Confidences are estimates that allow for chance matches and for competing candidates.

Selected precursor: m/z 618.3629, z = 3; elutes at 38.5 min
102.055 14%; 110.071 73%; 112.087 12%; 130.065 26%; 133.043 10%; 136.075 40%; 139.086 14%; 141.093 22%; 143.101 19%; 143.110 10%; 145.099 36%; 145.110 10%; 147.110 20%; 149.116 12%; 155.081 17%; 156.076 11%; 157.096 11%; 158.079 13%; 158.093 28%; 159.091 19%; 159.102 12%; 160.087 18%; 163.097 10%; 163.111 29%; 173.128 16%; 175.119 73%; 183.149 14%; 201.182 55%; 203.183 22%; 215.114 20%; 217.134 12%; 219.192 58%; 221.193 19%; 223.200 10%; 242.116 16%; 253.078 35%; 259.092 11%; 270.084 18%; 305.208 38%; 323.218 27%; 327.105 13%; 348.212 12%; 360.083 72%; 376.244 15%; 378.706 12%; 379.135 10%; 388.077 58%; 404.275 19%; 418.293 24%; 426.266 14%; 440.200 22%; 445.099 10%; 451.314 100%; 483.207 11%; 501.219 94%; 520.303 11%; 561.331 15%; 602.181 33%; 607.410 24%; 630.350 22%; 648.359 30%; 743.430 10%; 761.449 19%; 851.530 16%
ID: (+304.21)-AGQSIPGSPFGVK(+304.21) 0.99
Mods: an iTRAQ 8-plex tag on the N-terminus and an iTRAQ 8-plex tag on K13 | Calculated mass: 1852.0668 Da | Bond coverage: 7 of 12 | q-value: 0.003 | Organism: Penaeus vannamei | Observed mass: 1852.067 Da
Peak annotations: b_1 376.244; y_5++ 426.266; y_1 451.314; b_3 561.331; y_3 607.410; b_4-H2O 630.350; b_4 648.359; b_5-H2O 743.430; b_5 761.449; y_5 851.530

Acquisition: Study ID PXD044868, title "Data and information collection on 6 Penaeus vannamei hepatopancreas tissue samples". In terms of species, the sample is from Penaeus vannamei. Experimental condition: material: hepatopancreas; treatment: white spot syndrome virus infection; time: 12 h post infection. The proteins underwent trypsin digestion. Instrument used: Q Exactive HF.